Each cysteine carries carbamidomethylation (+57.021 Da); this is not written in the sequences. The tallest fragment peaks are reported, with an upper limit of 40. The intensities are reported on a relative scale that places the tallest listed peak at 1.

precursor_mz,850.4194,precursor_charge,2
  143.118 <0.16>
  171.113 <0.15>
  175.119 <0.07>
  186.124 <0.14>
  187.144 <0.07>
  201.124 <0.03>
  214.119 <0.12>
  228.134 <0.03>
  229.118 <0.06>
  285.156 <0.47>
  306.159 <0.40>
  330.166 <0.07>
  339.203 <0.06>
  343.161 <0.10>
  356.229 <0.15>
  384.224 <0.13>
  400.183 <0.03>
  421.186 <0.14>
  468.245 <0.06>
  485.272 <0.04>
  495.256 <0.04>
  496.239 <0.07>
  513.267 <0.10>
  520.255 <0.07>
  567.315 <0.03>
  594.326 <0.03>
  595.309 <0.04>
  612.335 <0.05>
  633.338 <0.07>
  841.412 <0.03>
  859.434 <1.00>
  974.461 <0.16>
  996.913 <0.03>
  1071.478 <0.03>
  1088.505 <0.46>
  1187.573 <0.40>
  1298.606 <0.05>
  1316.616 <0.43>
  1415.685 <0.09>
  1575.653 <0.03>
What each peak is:
143.12 → a_2
171.11 → b_2
175.12 → y_1
186.12 → internal NV-CO
201.12 → internal VE-CO
214.12 → internal NV
228.13 → internal LN
229.12 → internal VE
285.16 → b_3
306.16 → y_2
343.16 → internal NVE
356.23 → a_4
384.22 → b_4
421.19 → y_3
485.27 → a_5
495.26 → b_5-H2O
496.24 → b_5-NH3
513.27 → b_5
520.26 → y_4
594.33 → b_6-H2O
595.31 → b_6-NH3
612.34 → b_6
633.34 → y_5
841.41 → b_8
859.43 → y_7
974.46 → y_8
1071.48 → y_9-NH3
1088.51 → y_9
1187.57 → y_10
1298.61 → y_11-H2O
1316.62 → y_11
1415.69 → y_12
Possible sequences:
1) GLNVEVNDPELVDMR - firm
Mods: none
Molecular formula: C71H118N20O26S
Mass error: -0.3 ppm
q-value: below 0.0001
Precursor neutral mass: 1698.824 Da

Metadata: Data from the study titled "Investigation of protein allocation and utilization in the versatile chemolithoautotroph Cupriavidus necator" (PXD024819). The material is from Cupriavidus necator H16. Experimental condition: strain: H16 (DSM 428); genome: GCA_000009285.2; material: whole cells; setting: chemostat steady state; medium: minimal medium, ammonium limitation (fructose carbon source); dilution rate: 0.20 per hour. Digestion: trypsin. Instrument: Q Exactive HF (fragmentation by HCD).